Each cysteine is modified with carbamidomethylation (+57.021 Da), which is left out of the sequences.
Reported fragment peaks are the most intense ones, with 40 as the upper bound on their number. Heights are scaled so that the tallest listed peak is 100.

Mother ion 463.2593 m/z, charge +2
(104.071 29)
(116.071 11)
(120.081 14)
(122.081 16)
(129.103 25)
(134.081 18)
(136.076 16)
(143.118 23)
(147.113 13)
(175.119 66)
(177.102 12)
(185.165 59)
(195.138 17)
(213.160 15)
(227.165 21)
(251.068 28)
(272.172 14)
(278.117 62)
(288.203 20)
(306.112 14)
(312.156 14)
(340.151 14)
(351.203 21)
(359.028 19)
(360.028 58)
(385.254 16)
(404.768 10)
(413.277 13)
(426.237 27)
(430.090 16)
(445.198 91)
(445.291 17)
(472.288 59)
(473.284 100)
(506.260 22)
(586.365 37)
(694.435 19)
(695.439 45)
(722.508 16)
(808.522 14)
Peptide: [Gln->pyro-Glu]-QEVLGQLR (confidence 95%)
PTMs: cyclisation to pyroglutamate on the N-terminus
Monoisotopic mass: 924.5029 Da
Explained intensity: 22%
Cleavages seen: 4 of 7
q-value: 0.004
Identified fragments:
(104.071 29) [?]
(116.071 11) [?]
(120.081 14) [?]
(122.081 16) [?]
(129.103 25) [?]
(134.081 18) [?]
(136.076 16) [?]
(143.118 23) [?]
(147.113 13) [?]
(175.119 66) [y1]
(177.102 12) [?]
(185.165 59) [?]
(195.138 17) [?]
(213.160 15) [?]
(227.165 21) [?]
(251.068 28) [?]
(272.172 14) [?]
(278.117 62) [?]
(288.203 20) [y2]
(306.112 14) [?]
(312.156 14) [a3]
(340.151 14) [b3]
(351.203 21) [?]
(359.028 19) [?]
(360.028 58) [?]
(385.254 16) [?]
(404.768 10) [?]
(413.277 13) [?]
(426.237 27) [?]
(430.090 16) [?]
(445.198 91) [?]
(445.291 17) [?]
(472.288 59) [?]
(473.284 100) [y4]
(506.260 22) [?]
(586.365 37) [y5]
(694.435 19) [?]
(695.439 45) [?]
(722.508 16) [?]
(808.522 14) [?]

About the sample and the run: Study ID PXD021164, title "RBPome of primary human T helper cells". Taxon: Homo sapiens. Recorded for this sample: material: CD4+ T helper cells (TH0 culture); treatment: UV crosslinking; extract: oligo-dT RNA interactome capture eluate, RNase treated. For digestion, trypsin was used. Mass spectrometer Q Exactive HF, fragmentation HCD.